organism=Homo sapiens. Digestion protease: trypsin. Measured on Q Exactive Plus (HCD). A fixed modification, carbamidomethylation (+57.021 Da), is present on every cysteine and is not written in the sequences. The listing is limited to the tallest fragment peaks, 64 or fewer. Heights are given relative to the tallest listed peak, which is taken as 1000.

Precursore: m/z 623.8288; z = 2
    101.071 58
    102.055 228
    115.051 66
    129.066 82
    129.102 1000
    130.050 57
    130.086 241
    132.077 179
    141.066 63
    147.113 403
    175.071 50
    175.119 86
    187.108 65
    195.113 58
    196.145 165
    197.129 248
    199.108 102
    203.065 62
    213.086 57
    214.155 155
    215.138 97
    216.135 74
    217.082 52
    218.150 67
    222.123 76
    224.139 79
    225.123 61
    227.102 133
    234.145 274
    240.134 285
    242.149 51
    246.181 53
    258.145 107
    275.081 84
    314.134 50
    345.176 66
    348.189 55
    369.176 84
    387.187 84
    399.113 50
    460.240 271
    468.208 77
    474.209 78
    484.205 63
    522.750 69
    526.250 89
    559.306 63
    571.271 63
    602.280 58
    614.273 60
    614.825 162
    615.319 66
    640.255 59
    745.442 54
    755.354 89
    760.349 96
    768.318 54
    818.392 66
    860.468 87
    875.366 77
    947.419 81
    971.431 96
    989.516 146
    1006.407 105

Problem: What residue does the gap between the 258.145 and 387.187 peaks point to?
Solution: The gap equals 129.042 and corresponds to glutamate (E), which has a residue mass of 129.043.

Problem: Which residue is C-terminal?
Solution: Lysine (K)

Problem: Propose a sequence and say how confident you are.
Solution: EKEDEKELVK
P(correct): 99%

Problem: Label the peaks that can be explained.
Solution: a1 (102.055), y1-H2O (129.102), y1-NH3 (130.086), y1 (147.113), b2-H2O (240.134), y2 (246.181), b2 (258.145), b3-H2O (369.176), b3 (387.187), b4-H2O (484.205), y9^2 (559.306), p-H2O^2 (614.825), p-NH3^2 (615.319), y6 (745.442), y7 (860.468), y8 (989.516)

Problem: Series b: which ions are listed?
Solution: b2 and b3.

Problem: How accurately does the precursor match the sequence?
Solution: The error is -1.8 ppm, given a calculated m/z of 623.8299.